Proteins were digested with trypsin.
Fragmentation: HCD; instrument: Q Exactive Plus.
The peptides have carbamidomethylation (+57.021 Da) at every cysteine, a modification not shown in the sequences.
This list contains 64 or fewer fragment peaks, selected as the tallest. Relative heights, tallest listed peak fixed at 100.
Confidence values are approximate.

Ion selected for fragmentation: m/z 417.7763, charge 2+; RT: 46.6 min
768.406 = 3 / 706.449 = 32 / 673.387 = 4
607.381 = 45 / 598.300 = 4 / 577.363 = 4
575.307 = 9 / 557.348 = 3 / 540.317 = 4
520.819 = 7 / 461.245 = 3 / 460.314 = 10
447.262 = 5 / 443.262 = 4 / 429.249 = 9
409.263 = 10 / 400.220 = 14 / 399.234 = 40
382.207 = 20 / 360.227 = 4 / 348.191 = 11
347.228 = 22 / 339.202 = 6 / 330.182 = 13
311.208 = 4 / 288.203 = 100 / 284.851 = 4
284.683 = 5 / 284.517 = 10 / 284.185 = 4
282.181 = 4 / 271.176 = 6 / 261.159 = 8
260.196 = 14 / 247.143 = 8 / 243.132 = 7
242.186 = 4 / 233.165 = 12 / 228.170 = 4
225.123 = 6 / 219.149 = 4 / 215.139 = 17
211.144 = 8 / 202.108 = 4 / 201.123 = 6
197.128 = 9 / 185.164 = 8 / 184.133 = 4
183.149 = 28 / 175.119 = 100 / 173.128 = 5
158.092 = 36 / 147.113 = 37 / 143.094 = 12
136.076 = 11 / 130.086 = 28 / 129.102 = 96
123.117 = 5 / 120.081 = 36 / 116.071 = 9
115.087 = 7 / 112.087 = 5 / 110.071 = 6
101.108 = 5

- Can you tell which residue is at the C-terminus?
  That is lysine (K).

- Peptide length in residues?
  7 residues.

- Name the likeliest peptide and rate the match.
    KVFLSIK, 99%

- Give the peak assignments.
  147.113 is y1, 260.196 is y2, 347.228 is y3, 460.314 is y4, 607.381 is y5, 706.449 is y6, 228.170 is b2, 129.102 is y1-H2O, 130.086 is y1-NH3, 242.186 is y2-H2O, 211.144 is b2-NH3, 557.348 is b5-H2O, 101.108 is a1, 409.263 is precursor-NH3(2+), 330.182 is FLS-H2O internal, 348.191 is FLS internal, 360.227 is VFL internal, 447.262 is VFLS internal, 120.081 is F immonium

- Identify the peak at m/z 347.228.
  At m/z 347.228: y3, corresponding to the last 3 residues (SIK), charge 1+.

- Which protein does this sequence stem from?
  Pescadillo homolog (PES1, O00541), residues 180 to 186.

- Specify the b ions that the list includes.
  b2.